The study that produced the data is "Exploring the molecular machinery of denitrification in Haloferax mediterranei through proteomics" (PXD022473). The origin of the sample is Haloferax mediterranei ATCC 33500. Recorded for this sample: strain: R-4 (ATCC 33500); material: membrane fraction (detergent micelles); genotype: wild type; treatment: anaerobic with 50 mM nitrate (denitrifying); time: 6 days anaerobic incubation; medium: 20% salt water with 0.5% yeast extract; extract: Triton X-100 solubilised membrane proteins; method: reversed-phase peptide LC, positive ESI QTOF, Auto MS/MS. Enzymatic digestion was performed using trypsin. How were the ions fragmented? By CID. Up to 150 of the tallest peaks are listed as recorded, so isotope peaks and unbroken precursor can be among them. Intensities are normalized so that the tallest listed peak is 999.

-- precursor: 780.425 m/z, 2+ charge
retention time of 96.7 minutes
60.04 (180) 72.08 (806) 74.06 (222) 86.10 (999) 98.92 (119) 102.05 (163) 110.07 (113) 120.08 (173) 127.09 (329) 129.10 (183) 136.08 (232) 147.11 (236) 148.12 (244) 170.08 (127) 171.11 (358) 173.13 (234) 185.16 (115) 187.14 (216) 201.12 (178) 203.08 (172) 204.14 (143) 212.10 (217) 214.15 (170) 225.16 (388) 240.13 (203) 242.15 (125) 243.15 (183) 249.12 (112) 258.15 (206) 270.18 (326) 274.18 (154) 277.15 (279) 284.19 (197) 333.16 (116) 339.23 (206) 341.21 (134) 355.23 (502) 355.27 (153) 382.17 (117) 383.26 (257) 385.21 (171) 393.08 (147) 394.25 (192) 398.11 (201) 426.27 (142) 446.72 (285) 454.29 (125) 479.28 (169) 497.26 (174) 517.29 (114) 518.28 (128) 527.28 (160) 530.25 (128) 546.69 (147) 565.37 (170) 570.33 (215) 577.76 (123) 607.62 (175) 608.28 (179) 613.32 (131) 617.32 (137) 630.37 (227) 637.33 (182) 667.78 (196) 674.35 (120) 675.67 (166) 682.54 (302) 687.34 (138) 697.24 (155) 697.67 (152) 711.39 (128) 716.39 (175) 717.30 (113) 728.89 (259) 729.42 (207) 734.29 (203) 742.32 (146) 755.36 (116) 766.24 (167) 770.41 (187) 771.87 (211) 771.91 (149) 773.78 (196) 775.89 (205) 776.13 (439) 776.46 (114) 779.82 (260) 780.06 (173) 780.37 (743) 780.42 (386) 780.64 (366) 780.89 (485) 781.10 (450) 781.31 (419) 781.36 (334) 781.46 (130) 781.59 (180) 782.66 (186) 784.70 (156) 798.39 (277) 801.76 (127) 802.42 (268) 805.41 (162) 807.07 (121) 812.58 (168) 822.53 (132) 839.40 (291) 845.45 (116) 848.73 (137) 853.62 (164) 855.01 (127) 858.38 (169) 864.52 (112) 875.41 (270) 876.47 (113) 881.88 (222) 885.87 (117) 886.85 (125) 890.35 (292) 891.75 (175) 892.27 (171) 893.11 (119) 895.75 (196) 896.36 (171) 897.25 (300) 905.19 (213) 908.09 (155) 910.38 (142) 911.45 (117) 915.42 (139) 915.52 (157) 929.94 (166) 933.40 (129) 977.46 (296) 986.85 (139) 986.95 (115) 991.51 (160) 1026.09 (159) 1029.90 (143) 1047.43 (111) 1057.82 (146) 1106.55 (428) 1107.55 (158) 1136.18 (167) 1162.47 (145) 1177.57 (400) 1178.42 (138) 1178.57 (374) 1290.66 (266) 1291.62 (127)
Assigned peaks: 72.08 (imm V); 86.10 (imm L/I); 102.05 (imm E); 120.08 (imm F); 171.11 (b2+); 270.18 (b3+); 274.18 (y2+); 284.19 (int. AVL); 355.23 (int. AVLA); 355.27 (a4+); 383.26 (b4+); 454.29 (b5+); 613.32 (y5-NH3+); 637.33 (y11-NH3++); 716.39 (b7+); 729.42 (y6+); 771.91 (prec-NH3++); 780.42 (prec++); 991.51 (y8+); 1106.55 (y9+); 1107.55 (y9+ M+1); 1177.57 (y10+); 1178.57 (y10+ M+1); 1290.66 (y11+)
ID: VAVLADFDVLNEVR
Confidence: 99%
Alternative assignments: none close
PTMs: none
Molecular formula: C70H114N18O22
Calculated mass: 1558.8355 Da
Matched intensity: 23%
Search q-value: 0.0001
Protein: Potassium transporter Trk (trkA, I3R6U6)
Organism: Haloferax mediterranei
Neutral mass: 1558.835 Da